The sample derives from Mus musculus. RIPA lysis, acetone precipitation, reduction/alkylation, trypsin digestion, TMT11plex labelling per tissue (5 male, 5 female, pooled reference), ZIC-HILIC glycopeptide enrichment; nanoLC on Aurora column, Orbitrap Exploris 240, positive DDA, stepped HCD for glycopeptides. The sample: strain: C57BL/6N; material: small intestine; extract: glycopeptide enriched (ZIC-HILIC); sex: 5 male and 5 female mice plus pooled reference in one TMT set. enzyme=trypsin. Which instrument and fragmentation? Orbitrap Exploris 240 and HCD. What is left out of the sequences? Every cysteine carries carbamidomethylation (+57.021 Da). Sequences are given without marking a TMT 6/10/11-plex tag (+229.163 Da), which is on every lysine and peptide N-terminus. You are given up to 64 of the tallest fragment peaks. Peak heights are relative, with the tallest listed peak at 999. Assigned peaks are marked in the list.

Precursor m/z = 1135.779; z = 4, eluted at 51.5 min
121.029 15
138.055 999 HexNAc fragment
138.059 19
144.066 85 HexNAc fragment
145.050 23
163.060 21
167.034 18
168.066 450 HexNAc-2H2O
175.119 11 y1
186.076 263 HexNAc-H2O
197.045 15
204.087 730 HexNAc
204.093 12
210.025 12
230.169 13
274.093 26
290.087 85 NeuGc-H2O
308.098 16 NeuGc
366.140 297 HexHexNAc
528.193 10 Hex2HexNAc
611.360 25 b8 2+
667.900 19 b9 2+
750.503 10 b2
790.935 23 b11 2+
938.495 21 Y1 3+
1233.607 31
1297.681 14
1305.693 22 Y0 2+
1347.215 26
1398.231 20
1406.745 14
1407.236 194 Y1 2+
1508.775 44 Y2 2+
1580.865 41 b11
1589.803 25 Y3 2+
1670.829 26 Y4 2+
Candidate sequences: {"YKGTAGNALMDGASQLVGENR with an N-glycan of about 1930 Da, composition not settled": "90%"}